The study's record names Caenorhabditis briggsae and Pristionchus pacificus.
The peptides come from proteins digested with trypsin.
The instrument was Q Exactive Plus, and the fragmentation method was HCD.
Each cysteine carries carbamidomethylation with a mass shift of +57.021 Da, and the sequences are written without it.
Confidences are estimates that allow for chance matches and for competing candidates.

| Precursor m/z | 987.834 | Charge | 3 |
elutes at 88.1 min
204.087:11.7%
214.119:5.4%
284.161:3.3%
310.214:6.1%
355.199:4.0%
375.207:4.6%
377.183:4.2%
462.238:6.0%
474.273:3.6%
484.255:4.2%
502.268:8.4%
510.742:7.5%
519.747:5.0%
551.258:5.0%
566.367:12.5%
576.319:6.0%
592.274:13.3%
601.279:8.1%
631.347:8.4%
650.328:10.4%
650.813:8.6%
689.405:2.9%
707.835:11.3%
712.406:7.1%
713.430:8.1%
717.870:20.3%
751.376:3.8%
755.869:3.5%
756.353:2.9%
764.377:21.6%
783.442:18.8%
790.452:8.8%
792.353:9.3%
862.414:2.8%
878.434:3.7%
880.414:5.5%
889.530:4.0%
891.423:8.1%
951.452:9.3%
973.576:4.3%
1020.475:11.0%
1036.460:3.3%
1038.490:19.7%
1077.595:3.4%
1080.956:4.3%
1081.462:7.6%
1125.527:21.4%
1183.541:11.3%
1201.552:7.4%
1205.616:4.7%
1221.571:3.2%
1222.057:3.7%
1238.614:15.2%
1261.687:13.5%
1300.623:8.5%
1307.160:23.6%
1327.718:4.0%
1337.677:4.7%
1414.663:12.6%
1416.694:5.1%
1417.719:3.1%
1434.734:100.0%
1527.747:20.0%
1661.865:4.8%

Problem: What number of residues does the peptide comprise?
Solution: Peptide length = 27 residues.

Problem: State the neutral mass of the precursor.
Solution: Evaluating 3 × (m/z − 1.00728) gives 2960.480 Da.

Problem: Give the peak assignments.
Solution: 375.207 (y_3); 462.238 (y_4); 792.353 (y_7); 891.423 (y_8); 1125.527 (y_10); 1238.614 (y_11); 1337.677 (y_12); 1434.734 (y_13); 717.870 (y_13 2+); 1661.865 (y_15); 551.258 (b_5); 650.328 (b_6); 751.376 (b_7); 880.414 (b_8); 951.452 (b_9); 1038.490 (b_10); 519.747 (b_10 2+); 1201.552 (b_11); 601.279 (b_11 2+); 1300.623 (b_12); 650.813 (b_12 2+); 1414.663 (b_13); 707.835 (b_13 2+); 1527.747 (b_14); 764.377 (b_14 2+); 1417.719 (y_13-NH3); 862.414 (b_8-H2O); 1020.475 (b_10-H2O); 510.742 (b_10-H2O 2+); 1183.541 (b_11-H2O); 592.274 (b_11-H2O 2+); 755.869 (b_14-NH3 2+); 214.119 (int. VN); 310.214 (int. IPV); 377.183 (int. YVN)

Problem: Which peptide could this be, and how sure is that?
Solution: VDHQAVTEASYVNIPVISFVNTDSPMK
How sure: 0.90

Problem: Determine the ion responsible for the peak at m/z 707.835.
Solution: m/z 707.835 corresponds to b_13 2+, i.e. the first 13 residues (VDHQAVTEASYVN), charge 2+.

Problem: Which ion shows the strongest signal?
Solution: The peak at m/z 1434.734 is the ion y_13, which here means the last 13 residues (PVISFVNTDSPMK), charge 1+.

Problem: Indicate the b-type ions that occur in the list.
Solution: b5, b6, b7, b8, b9, b10, b11, b12, b13 and b14.

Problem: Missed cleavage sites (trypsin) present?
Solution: Zero missed sites.